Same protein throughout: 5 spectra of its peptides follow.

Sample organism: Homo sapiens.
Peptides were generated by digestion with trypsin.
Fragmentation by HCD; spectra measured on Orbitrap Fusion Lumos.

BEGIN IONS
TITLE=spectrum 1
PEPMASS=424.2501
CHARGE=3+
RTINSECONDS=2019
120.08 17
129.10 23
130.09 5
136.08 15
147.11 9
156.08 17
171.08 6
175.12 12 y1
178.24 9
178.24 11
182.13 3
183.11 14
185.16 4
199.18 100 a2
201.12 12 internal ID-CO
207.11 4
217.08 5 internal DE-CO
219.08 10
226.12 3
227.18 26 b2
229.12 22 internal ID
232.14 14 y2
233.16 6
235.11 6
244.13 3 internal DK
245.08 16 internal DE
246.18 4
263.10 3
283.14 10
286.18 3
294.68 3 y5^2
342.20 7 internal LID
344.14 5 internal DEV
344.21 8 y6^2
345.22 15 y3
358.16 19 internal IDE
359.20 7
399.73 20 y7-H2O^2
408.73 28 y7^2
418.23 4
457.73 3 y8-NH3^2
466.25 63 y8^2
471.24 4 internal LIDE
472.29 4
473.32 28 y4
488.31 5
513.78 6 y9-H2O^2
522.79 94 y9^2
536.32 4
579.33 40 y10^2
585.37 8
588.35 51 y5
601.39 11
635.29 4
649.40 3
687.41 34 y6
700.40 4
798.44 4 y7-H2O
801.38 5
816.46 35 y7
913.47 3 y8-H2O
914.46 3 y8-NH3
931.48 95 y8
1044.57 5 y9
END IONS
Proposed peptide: ILIDEVDKIGR (99%)

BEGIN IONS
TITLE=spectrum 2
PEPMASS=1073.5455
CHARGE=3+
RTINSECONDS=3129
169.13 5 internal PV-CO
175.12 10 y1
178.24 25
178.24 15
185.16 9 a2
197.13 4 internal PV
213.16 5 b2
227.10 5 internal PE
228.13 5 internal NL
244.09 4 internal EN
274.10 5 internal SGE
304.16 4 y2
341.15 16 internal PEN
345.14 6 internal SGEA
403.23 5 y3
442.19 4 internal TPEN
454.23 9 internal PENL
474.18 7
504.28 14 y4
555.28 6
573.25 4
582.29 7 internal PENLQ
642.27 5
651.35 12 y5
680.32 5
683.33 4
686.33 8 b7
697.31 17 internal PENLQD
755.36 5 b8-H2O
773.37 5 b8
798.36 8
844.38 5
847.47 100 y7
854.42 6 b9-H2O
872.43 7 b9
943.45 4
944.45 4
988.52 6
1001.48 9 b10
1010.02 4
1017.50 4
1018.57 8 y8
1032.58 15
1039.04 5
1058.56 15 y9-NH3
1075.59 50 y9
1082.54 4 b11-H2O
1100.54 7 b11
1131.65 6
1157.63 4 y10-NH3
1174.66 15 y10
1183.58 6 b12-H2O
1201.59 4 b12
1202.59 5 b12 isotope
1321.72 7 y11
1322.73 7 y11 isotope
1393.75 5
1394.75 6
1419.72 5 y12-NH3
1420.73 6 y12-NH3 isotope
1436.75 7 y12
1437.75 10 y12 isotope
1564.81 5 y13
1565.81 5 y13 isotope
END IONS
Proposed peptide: IVSGEAESVEVTPENLQDFVGK[Carbamyl]PVFTVER (90%)

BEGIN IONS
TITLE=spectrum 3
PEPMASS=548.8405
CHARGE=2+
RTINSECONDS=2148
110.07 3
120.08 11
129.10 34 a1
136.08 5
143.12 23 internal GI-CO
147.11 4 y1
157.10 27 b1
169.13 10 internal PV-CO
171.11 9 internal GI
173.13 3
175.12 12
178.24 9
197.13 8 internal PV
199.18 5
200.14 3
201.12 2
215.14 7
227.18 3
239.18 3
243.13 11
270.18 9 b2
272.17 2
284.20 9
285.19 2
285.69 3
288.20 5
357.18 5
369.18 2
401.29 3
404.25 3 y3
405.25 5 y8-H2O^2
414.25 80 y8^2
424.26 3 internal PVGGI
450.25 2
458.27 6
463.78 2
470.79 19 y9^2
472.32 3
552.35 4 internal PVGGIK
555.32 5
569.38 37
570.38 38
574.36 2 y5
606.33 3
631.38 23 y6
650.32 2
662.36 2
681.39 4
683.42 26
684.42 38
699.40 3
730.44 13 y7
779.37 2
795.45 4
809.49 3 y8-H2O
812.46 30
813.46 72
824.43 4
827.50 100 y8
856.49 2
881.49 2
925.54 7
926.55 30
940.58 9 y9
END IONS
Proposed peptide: [Carbamyl]-ILPVGGIKEK (85%)

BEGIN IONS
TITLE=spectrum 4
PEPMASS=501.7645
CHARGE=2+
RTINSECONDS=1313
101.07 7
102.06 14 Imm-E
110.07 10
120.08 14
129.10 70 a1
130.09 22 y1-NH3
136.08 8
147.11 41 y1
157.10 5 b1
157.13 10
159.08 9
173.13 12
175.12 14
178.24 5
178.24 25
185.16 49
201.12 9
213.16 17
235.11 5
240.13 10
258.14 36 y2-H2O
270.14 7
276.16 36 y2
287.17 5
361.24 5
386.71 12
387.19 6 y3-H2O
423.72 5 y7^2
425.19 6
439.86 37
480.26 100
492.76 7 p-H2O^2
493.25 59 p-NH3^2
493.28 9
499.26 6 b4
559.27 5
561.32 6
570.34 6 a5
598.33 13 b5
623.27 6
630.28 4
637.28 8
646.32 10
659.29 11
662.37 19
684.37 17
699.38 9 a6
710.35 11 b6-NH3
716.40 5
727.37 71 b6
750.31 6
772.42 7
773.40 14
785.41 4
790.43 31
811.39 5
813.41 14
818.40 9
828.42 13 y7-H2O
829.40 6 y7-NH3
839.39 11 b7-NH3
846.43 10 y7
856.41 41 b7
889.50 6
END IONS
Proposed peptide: [Carbamyl]-LGREVEEK (85%)

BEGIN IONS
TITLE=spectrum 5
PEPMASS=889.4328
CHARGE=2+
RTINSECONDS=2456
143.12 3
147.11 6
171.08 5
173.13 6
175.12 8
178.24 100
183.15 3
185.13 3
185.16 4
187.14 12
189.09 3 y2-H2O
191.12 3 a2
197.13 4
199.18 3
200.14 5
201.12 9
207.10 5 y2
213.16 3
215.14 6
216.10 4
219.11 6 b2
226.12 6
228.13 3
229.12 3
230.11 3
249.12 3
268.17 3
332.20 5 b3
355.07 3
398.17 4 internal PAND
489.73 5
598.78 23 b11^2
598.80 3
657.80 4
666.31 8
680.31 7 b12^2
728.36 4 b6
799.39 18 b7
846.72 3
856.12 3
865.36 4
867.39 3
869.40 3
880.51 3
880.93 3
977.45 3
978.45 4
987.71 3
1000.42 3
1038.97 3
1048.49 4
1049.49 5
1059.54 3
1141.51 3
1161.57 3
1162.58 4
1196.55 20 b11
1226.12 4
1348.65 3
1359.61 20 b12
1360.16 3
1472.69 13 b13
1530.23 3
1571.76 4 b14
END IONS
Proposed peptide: AFLMQHAPANDYLVTS (99%)

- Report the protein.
  Lon protease homolog, mitochondrial (LONP1, P36776).

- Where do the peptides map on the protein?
  LGREVEEK (379-386), ILIDEVDKIGR (587-597), IVSGEAESVEVTPENLQDFVGKPVFTVER (727-755), AFLMQHAPANDYLVTS (823-838), ILPVGGIKEK (889-898).

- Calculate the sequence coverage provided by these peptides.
  They cover 8% of the protein, 74 of its 959 residues.